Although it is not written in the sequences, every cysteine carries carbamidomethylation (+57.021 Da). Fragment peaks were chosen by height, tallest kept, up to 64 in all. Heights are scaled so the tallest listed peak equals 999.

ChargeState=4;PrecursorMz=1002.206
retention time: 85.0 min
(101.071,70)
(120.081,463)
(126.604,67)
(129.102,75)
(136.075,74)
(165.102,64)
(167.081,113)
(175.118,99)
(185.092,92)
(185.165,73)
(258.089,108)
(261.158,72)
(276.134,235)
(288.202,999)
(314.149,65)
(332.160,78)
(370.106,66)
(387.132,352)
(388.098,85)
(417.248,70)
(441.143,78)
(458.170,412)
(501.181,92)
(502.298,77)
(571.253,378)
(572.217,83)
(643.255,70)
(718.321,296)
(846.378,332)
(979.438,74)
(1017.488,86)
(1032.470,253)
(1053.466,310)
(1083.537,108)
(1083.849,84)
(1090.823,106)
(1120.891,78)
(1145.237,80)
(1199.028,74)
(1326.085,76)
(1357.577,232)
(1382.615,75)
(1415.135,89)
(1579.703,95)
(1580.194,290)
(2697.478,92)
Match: CPEALFQPSFLGMESCGIHETTFNSIM(+15.99)KCDVDIR
Confidence in the match: leaning, 65%
Competing matches: CPEALFQPSFLGM(+15.99)ESCGIHETTFNSIMKCDVDIR (doubtful, 25%)
Same sequence; the site is what is uncertain.
Neutral mass: 4004.795 Da
Fragment ions for the leading candidate: 175.118 y1; 288.202 y2; 502.298 y4; 1415.135 y24++; 258.089 b2; 387.132 b3; 458.170 b4; 571.253 b5; 718.321 b6; 846.378 b7; 167.081 internal PS-H2O; 185.092 internal PS; 261.158 internal LF; 276.134 internal FQ; 314.149 internal PSF-H2O; 332.160 internal PSF; 101.071 immonium Q; 120.081 immonium F

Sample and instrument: The specimen is from Mus musculus. Recorded for this sample: material: brain lysate; extract: RNA pulldown eluate (biotin elution). Proteins were subjected to digestion with trypsin. The experiment used Q Exactive HF as its mass spectrometer.